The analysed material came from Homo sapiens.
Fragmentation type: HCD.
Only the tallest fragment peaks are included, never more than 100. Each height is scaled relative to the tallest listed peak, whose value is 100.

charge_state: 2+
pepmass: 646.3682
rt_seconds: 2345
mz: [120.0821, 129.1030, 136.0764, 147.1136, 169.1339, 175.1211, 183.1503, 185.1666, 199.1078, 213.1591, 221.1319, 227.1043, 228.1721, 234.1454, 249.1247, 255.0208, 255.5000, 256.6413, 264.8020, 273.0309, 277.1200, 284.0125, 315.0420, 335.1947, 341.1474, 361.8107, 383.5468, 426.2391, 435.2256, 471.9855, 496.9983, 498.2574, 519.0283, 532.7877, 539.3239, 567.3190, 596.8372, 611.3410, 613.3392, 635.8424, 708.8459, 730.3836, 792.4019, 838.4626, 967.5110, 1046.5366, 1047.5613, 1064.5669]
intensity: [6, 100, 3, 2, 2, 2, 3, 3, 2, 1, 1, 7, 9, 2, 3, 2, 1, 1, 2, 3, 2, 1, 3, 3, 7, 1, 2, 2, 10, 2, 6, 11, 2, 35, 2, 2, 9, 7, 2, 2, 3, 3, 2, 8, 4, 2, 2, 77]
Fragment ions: 147.1136 (y1), 234.1454 (y2), 335.1947 (y3), 498.2574 (y4), 611.3410 (y5), 838.4626 (y7), 967.5110 (y8), 1064.5669 (y9), 532.7877 (y9++), 596.8372 (y10++), 228.1721 (b2), 129.1030 (y1-H2O), 199.1078 (int(PE-CO)), 227.1043 (int(PE)), 341.1474 (int(PEN)), 567.3190 (int(PENLL)), 730.3836 (int(PENLLY)), 136.0764 (imm. Y)
Possible sequences:
  VKPENLLYTSK (prob. 99%)
Modifications: none
Mass error: +2.7 ppm
Cleavages seen: 9 of 10
Order not fixed by the main ion series: N5-L6